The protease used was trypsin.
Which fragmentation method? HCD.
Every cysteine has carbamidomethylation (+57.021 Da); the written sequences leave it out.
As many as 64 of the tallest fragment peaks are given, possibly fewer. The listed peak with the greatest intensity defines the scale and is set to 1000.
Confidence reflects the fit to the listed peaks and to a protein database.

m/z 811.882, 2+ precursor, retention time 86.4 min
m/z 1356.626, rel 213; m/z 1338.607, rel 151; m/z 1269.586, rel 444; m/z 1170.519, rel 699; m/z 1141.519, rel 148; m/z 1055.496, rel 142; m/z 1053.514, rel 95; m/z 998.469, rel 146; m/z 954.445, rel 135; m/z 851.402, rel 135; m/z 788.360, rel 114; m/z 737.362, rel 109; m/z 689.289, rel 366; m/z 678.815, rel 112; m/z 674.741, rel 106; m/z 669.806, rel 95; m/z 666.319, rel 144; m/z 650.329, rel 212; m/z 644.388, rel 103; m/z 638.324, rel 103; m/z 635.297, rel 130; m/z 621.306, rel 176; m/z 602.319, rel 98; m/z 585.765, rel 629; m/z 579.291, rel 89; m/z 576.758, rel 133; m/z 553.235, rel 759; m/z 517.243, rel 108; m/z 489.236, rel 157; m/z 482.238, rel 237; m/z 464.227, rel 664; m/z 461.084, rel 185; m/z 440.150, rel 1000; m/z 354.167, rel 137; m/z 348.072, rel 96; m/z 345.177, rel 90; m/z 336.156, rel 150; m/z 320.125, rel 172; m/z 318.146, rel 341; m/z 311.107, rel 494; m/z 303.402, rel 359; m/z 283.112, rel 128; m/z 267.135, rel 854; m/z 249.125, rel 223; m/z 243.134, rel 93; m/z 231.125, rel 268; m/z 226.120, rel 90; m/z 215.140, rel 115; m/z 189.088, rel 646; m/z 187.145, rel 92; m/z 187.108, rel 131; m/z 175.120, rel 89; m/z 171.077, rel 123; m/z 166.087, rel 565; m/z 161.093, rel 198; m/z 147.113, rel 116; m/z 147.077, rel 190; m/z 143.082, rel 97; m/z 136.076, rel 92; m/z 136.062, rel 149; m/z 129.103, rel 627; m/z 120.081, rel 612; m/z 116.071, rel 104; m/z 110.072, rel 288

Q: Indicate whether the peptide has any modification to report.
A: No modification to report.

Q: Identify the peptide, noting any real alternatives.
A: TDKHPASNFGDVSTF (near certain)

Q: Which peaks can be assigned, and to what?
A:
* 267.135 = y2
* 1170.519 = b11
* 464.227 = b4-H2O
* 189.088 = a2
* 585.765 = b11 2+
* 120.081 = imm F
* 166.087 = y1
* 1269.586 = b12
* 110.072 = imm H
* 482.238 = b4
* 249.125 = y2-H2O
* 1356.626 = b13
* 650.329 = b6
* 320.125 = int. FGD
* 1338.607 = b13-H2O
* 336.156 = y3-H2O
* 1141.519 = y11
* 998.469 = b9
* 1055.496 = b10
* 354.167 = y3
* 851.402 = b8
* 576.758 = b11-H2O 2+
* 187.108 = int. VS
* 635.297 = b12 2+
* 678.815 = b13 2+
* 737.362 = b7
* 517.243 = int. PASNF
* 669.806 = b13-H2O 2+
* 345.177 = b3
* 579.291 = b5